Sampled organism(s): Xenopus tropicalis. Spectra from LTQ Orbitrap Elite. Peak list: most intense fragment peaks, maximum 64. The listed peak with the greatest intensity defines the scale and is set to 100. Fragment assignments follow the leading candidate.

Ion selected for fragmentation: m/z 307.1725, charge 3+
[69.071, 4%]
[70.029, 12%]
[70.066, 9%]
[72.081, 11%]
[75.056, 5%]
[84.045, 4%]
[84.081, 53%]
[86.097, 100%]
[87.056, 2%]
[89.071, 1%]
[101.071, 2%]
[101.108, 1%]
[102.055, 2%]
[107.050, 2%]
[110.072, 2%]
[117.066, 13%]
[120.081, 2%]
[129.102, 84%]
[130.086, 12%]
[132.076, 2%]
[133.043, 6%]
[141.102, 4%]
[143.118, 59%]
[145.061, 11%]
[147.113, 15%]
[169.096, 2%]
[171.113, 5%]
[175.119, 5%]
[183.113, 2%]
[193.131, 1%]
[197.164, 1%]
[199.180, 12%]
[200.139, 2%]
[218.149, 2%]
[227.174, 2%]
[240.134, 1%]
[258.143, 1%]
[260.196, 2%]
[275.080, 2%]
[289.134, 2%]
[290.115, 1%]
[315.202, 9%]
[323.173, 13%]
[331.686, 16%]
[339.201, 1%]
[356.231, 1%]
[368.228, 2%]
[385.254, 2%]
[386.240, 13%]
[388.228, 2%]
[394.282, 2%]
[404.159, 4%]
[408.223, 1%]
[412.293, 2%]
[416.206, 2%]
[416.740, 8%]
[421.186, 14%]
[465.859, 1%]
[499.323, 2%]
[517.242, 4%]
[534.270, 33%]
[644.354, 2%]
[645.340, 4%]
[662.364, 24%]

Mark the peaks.
86.097: imm. L/I, 129.102: y1-H2O, 143.118: int GI-CO, 84.081: imm. K-NH3, 534.270: y4, 662.364: y5, 331.686: y5^2+, 147.113: y1, 421.186: y3, 117.066: a2, 386.240: b4, 323.173: y5-NH3^2+, 130.086: y1-NH3, 145.061: b2, 416.740: y7^2+, 133.043: imm. C(cam), 171.113: int GI, 404.159: y3-NH3, 517.242: y4-NH3, 645.340: y5-NH3, 499.323: b5, 289.134: y2-H2O, 87.056: imm. N, 388.228: y6^2+, 275.080: int NC[+57.0215], 368.228: b4-H2O, 412.293: int GIKL, 101.108: imm. K, 258.143: b3, 356.231: int KLN, 240.134: b3-H2O, 408.223: y7-NH3^2+, 290.115: y2-NH3

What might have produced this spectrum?
SGIKLNC[+57.0215]K [firm, 99%]

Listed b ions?
b2, b3, b4 and b5.

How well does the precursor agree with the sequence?
That is an error of 0.0 ppm, since the calculated m/z is 307.1725.

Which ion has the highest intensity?
For m/z 86.097, the assignment is imm. L/I: the immonium ion of leucine or isoleucine.